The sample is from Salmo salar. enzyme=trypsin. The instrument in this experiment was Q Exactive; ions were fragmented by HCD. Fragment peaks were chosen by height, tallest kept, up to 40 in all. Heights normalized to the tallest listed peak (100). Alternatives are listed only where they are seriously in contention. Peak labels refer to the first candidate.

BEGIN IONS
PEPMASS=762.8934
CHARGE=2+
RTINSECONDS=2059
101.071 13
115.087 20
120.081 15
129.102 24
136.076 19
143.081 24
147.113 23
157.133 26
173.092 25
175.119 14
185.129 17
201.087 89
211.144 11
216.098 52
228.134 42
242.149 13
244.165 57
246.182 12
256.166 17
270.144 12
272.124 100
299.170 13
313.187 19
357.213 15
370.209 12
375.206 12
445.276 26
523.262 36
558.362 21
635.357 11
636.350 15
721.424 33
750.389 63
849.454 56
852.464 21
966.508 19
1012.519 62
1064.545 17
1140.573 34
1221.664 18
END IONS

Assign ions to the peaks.
272.124 [b3]; 201.087 [b2]; 750.389 [y6]; 1012.519 [y8]; 849.454 [y7]; 228.134 [int(NL)]; 523.262 [y4]; 1140.573 [y9]; 157.133 [int(AL-CO)]; 173.092 [a2]; 313.187 [int(ALQ)]; 136.076 [Y immonium]; 185.129 [int(AL)]; 636.350 [y5]; 175.119 [y1]; 242.149 [int(LQ)]; 101.071 [Q immonium]

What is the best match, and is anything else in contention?
#1 AEALQYVNLGYQR (0.99)

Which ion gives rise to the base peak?
Peak m/z 272.124 -> b3: the first 3 residues (AEA), charge 1+.

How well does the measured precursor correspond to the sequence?
Since the calculated m/z is 762.8939, the error works out to -0.7 ppm.

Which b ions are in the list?
b2 and b3.